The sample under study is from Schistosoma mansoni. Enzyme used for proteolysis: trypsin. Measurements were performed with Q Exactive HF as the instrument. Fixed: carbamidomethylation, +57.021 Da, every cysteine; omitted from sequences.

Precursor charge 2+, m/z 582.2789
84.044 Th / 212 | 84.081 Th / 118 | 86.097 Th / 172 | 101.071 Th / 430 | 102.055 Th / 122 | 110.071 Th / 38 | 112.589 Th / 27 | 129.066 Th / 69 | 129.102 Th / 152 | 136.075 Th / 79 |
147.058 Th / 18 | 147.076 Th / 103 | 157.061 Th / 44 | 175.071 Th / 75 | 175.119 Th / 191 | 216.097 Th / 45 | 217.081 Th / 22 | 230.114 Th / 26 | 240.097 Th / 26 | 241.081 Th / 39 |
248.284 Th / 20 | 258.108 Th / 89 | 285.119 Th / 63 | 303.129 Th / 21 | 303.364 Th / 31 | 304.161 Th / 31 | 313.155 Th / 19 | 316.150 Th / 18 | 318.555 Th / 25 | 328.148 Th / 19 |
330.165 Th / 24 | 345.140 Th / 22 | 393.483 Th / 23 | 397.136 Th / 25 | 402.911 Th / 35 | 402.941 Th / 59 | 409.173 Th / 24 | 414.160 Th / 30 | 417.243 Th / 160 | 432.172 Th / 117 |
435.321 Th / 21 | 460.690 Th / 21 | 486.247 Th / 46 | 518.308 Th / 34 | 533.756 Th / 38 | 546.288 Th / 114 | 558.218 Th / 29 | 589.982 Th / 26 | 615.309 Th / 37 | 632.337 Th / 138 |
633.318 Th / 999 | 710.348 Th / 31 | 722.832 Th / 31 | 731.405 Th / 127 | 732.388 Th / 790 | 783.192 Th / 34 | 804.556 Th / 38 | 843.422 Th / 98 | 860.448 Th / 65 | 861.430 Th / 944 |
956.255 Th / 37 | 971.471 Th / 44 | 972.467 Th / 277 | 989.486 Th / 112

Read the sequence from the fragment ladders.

Precursor (2+) at m/z 582.2789: neutral mass 1162.543 Da.

y ions in order from the C-terminus, measured from water plus a proton (19.018):
y1 175.119: +156.101 = R
y2 304.161: +129.042 = tentatively E
y3 417.243: +113.082 = L/I
y4 546.288: +129.045 = E
y5 633.318: +87.030 = S
y6 732.388: +99.070 = V
y7 861.430: +129.042 = E
y8 989.486: +128.056 = Q
Last y ion to whole peptide (MH+): 174.06 = tentatively S + S

Stepping through the b ions from the N-terminus, beginning from a proton (1.007):
b2 175.071: +174.064 = tentatively S + S
b3 303.129: +128.058 = Q
b4 432.172: +129.043 = E

The steps fix [174.064]QEVSEL[129.042]R, where a mass stands for residues that they leave open. I and L are not distinguished.

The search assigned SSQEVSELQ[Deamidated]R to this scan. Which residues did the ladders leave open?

- SS: calculated 174.064, observed 174.064
- Q[Deamidated]: calculated 129.043, observed 129.042
The peptide's calculated mass is 1162.547 Da.

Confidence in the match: 99%
Marked peaks: 84.044 is immonium E-H2O; 86.097 is immonium L/I; 101.071 is immonium Q; 102.055 is immonium E; 147.076 is a2; 157.061 is b2-H2O; 175.071 is b2; 175.119 is y1; 216.097 is int SQ; 217.081 is int SE; 230.114 is int QE-CO; 240.097 is int QE-H2O; 258.108 is int QE; 285.119 is b3-H2O; 303.129 is b3; 304.161 is y2; 316.150 is int EVS; 330.165 is int SEL; 345.140 is int SQE; 414.160 is b4-H2O; 417.243 is y3; 432.172 is b4; 486.247 is y8-H2O²⁺; 546.288 is y4; 615.309 is y5-H2O; 633.318 is y5; 732.388 is y6; 843.422 is y7-H2O; 861.430 is y7; 971.471 is y8-H2O; 972.467 is y8-NH3; 989.486 is y8